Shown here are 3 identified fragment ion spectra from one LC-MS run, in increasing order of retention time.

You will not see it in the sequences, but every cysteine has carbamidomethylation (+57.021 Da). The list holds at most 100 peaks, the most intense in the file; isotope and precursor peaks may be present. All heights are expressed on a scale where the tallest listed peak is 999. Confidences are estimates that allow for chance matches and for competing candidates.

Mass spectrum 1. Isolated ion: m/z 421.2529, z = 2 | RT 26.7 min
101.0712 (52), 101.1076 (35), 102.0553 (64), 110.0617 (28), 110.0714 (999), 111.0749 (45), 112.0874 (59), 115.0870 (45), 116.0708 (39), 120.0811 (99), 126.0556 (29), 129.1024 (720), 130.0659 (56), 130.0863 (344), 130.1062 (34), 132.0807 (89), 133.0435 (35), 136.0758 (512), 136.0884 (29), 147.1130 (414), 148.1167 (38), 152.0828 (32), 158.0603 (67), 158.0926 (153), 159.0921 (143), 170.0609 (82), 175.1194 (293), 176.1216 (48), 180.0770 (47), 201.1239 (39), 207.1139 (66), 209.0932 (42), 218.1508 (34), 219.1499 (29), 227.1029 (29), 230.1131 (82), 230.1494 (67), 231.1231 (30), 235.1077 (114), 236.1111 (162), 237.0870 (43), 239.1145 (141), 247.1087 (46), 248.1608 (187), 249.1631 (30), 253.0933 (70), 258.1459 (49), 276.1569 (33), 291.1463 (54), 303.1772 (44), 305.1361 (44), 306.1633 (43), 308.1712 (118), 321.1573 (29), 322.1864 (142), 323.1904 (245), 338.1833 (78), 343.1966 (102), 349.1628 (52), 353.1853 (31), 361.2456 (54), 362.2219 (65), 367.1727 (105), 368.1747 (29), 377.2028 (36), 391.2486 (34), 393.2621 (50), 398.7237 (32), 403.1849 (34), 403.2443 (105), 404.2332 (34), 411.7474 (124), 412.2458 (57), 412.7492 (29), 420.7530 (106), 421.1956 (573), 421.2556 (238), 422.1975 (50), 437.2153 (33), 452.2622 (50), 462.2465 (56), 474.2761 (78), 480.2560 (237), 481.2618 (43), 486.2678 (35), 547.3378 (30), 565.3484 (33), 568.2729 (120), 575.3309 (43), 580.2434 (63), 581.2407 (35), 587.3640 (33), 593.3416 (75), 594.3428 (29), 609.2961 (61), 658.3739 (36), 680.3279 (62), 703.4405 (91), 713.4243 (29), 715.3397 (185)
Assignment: HTQLLTK isolated at M+1
Chance of being right: 99%
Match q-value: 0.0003 | Measured neutral mass: 840.491 Da (M+1 peak)
What each peak is: 147.1130 y1, 248.1608 y2, 361.2456 y3, 703.4405 y6, 239.1145 b2, 367.1727 b3, 480.2560 b4, 593.3416 b5, 129.1024 y1-H2O, 130.0863 y1-NH3, 230.1494 y2-H2O, 349.1628 b3-H2O, 462.2465 b4-H2O, 575.3309 b5-H2O, 452.2622 a4, 565.3484 a5, 411.7474 prec-H2O++, 420.7530 prec++, 343.1966 int. TQL, 101.0712 immonium Q, 101.1076 immonium K, 110.0714 immonium H, 111.0749 immonium H 13C, 130.1062 y1-H2O 13C, 148.1167 y1 13C, 249.1631 y2 13C, 368.1747 b3 13C, 412.2458 prec-H2O++ 13C, 412.7492 prec-H2O++ 13C2, 421.2556 prec++ 13C, 481.2618 b4 13C, 594.3428 b5 13C

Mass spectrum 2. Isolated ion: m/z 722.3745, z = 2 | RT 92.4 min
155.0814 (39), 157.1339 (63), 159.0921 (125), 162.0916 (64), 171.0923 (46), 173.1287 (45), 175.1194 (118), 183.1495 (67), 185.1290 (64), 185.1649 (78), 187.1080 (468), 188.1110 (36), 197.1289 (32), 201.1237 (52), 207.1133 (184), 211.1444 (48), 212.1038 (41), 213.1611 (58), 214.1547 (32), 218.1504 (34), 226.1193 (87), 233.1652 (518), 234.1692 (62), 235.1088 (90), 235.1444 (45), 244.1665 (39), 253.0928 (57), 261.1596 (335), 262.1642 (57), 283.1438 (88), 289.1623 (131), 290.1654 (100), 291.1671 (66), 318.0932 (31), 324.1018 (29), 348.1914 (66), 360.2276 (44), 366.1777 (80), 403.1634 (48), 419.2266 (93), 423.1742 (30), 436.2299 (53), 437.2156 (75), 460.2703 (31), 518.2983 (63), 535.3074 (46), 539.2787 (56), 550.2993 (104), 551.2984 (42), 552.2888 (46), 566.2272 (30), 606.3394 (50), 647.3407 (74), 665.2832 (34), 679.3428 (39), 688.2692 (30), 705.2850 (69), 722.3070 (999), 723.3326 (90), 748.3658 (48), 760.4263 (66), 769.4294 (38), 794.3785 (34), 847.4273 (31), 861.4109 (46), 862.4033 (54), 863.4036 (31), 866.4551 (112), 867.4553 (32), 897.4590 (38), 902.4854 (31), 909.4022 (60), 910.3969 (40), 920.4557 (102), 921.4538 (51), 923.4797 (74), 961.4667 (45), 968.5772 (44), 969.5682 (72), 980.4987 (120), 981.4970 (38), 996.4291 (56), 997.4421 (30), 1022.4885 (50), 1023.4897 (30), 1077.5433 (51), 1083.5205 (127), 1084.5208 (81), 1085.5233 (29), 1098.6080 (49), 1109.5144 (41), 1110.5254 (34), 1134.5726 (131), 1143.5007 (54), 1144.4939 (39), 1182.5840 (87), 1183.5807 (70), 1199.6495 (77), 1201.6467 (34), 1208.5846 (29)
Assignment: FIVYCLEVASNK isolated at M+1
Chance of being right: 99%
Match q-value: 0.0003 | Taxon: Bombyx mori | Measured neutral mass: 1442.734 Da (M+1 peak)
What each peak is: 348.1914 y3, 419.2266 y4, 518.2983 y5, 647.3407 y6, 760.4263 y7, 920.4557 y8, 1083.5205 y9, 261.1596 b2, 360.2276 b3, 1182.5840 b10, 1077.5433 b9-H2O, 233.1652 a2, 423.1742 int. VYC, 566.2272 int. YCLE, 234.1692 a2 13C, 262.1642 b2 13C, 921.4538 y8 13C, 1084.5208 y9 13C, 1085.5233 y9 13C2, 1183.5807 b10 13C

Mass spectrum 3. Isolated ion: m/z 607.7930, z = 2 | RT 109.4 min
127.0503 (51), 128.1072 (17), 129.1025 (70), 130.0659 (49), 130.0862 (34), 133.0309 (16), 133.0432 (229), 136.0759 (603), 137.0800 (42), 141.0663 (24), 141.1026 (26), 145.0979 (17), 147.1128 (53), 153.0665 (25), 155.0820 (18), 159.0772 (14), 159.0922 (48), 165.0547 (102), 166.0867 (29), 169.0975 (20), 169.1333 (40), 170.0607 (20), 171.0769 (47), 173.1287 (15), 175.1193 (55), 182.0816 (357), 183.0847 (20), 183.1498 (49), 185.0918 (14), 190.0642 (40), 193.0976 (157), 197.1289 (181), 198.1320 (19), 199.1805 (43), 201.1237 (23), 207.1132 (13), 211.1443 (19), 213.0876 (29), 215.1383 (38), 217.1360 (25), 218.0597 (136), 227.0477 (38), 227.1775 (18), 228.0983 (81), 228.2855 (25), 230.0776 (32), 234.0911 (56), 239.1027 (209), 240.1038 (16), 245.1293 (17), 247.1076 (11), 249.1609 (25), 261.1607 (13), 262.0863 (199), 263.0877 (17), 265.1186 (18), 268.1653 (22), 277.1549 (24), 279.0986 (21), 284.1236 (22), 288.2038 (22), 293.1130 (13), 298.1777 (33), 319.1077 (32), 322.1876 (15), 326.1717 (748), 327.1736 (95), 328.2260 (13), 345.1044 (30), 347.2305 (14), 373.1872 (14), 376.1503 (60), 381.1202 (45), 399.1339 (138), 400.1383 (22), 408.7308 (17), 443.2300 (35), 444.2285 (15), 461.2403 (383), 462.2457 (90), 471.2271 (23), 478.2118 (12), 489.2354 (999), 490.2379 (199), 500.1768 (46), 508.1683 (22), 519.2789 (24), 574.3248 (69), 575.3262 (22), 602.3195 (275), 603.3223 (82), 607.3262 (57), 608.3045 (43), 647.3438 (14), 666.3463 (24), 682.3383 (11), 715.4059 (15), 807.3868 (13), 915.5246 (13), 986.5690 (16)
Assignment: [+26.0157]-LGEYLITCGY
Chance of being right: 90%
Mass error: +2.1 ppm | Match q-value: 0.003 | Taxon: Bombyx mori | Measured neutral mass: 1213.571 Da
What each peak is: 182.0816 y1, 239.1027 y2, 399.1339 y3, 500.1768 y4, 197.1289 b2, 326.1717 b3, 489.2354 b4, 602.3195 b5, 715.4059 b6, 381.1202 y3-H2O, 471.2271 b4-H2O, 169.1333 a2, 298.1777 a3, 461.2403 a4, 574.3248 a5, 190.0642 int. CG-CO, 199.1805 int. LI-CO, 215.1383 int. IT, 218.0597 int. CG, 227.1775 int. LI, 234.0911 int. TC-CO, 249.1609 int. YL-CO, 262.0863 int. TC, 265.1186 int. EY-CO, 277.1549 int. YL, 293.1130 int. EY, 319.1077 int. TCG, 328.2260 int. LIT, 519.2789 int. EYLI, 133.0432 immonium C(cam), 136.0759 immonium Y, 137.0800 immonium Y 13C, 183.0847 y1 13C, 198.1320 b2 13C, 240.1038 y2 13C, 263.0877 int. TC 13C, 327.1736 b3 13C, 400.1383 y3 13C, 462.2457 a4 13C, 490.2379 b4 13C, 575.3262 a5 13C, 603.3223 b5 13C

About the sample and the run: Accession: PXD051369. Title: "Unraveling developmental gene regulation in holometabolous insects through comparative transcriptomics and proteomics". Taxonomy: Bombyx mori. The sample: material: whole animal; time: egg, freshly laid (white); stage: egg. The proteins were cleaved with trypsin. The measurements used Orbitrap Exploris 480 as the mass spectrometer and HCD for fragmentation.